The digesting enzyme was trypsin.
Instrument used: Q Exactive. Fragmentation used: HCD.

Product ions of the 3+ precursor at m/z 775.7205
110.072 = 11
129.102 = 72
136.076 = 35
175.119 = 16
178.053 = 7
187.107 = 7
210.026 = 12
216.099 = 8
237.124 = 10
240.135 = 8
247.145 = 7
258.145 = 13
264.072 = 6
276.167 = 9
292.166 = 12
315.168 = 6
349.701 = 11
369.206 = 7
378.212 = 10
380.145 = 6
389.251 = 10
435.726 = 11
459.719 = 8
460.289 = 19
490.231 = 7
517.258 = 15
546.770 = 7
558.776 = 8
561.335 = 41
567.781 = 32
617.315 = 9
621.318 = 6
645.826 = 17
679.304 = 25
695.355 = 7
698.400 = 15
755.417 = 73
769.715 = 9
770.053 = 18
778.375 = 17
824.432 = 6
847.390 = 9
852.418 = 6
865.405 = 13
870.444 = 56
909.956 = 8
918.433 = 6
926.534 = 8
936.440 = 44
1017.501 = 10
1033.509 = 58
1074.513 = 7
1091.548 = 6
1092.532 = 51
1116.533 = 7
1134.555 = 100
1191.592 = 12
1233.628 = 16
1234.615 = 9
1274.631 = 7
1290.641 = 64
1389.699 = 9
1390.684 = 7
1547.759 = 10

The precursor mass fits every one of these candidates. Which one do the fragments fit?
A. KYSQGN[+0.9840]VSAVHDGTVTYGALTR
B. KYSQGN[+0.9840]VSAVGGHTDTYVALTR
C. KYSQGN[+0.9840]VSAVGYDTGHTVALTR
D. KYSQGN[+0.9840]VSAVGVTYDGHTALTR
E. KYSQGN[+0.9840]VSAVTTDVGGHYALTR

The answer is D, KYSQGN[+0.9840]VSAVGVTYDGHTALTR.

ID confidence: probable
Explained peaks:
175.119 y1
276.167 y2
389.251 y3
460.289 y4
561.335 y5
698.400 y6
349.701 y6++
755.417 y7
378.212 y7++
870.444 y8
435.726 y8++
1033.509 y9
517.258 y9++
1134.555 y10
567.781 y10++
1233.628 y11
617.315 y11++
1290.641 y12
645.826 y12++
695.355 y13++
909.956 y18++
1017.501 y20++
292.166 b2
679.304 b6
778.375 b7
865.405 b8
936.440 b9
1092.532 b11
546.770 b11++
1191.592 b12
369.206 y7-H2O++
558.776 y10-H2O++
490.231 b4-NH3
847.390 b8-H2O
918.433 b9-H2O
459.719 b9-H2O++
1074.513 b11-H2O
1274.631 b13-H2O
769.715 precursor-H2O+++
770.053 precursor-NH3+++
187.107 internal VS
216.099 internal SQ
240.135 internal VSA-H2O
258.145 internal VSA
315.168 internal SAVG
380.145 internal TYD
110.072 imm H
136.076 imm Y